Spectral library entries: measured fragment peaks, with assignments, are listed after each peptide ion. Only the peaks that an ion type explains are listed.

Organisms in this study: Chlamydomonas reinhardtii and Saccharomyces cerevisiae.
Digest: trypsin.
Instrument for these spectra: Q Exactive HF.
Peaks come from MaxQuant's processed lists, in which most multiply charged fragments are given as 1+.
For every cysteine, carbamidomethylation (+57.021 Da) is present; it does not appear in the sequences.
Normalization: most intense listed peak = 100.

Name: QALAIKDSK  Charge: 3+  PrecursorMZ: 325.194
BEGIN PEAKS
84.045(11%) <Q-NH3 immonium>
84.081(26%) <K-NH3 immonium>
86.097(100%) <L/I immonium>
101.071(10%) <a1>
129.102(69%) <y1-H2O>
130.087(19%) <y1-NH3>
147.113(34%) <y1>
234.145(25%) <y2>
296.163(5%) <b3-NH3>
349.170(9%) <y3>
366.214(11%) <b4-H2O>
477.265(9%) <y4>
661.387(10%) <y6>
END PEAKS
ID confidence: secure, 99%

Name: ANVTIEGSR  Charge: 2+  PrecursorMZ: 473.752
BEGIN PEAKS
72.081(23%) <V immonium>
86.097(15%) <L/I immonium>
158.093(10%) <a2>
169.061(19%) <b2-NH3>
173.129(37%) <internal-VT-CO>
175.119(19%) <y1>
186.088(100%) <b2>
201.123(29%) <internal-VT>
285.156(8%) <b3>
319.173(25%) <y3>
369.177(13%) <b4-NH3>
387.188(14%) <internal-IEGS>
448.215(29%) <y4>
561.299(45%) <y5>
662.346(69%) <y6>
761.415(21%) <y7>
END PEAKS
ID confidence: secure, 99%